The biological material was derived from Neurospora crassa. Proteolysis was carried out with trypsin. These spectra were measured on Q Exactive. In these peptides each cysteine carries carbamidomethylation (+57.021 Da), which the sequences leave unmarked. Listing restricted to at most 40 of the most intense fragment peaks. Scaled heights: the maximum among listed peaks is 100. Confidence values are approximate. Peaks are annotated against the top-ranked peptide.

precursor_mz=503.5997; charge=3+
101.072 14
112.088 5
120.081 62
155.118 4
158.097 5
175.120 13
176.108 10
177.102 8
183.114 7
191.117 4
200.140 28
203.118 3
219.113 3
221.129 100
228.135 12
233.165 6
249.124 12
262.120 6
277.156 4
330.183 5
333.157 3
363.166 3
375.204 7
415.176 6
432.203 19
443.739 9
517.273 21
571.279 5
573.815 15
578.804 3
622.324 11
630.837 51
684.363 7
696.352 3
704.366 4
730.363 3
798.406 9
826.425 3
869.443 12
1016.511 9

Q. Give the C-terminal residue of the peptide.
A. It is arginine (R).

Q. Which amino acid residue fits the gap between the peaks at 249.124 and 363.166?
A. The separation is 114.042, consistent with asparagine (N) at residue mass 114.043.

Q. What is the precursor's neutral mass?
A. (m/z − 1.00728) × 3 = 1507.777 Da.

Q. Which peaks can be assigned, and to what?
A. 175.120 = y1+ +R | 432.203 = y3+ +PC | 443.739 = y7++ | 517.273 = y8++ +F | 573.815 = y9++ +L | 630.837 = y10++ +N | 704.366 = y11++ +F | 249.124 = b2+ +TF | 363.166 = b3+ +N | 415.176 = y3-NH3+ | 571.279 = y4-NH3+ | 684.363 = y5-NH3+ | 798.406 = y6-NH3+ | 869.443 = y7-NH3+ | 1016.511 = y8-NH3+ | 622.324 = y10-NH3++ | 221.129 = a2+ | 191.117 = FA-CO internal | 200.140 = NL-CO internal | 219.113 = FA internal | 228.135 = NL internal | 262.120 = FN internal | 333.157 = FAN internal | 375.204 = FNL internal | 112.088 = R-NH3 immonium | 120.081 = F immonium

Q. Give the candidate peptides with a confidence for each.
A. TFNLFANLRPCR
Probability: 99%

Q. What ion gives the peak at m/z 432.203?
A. The peak at m/z 432.203 is the ion y3+, which here means the last 3 residues (PCR), charge 1+.

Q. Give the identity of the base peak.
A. What appears at m/z 221.129 is a2+, namely the first 2 residues (TF), charge 1+, minus CO.

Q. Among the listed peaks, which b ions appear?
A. b2 and b3.

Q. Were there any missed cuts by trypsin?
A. None present.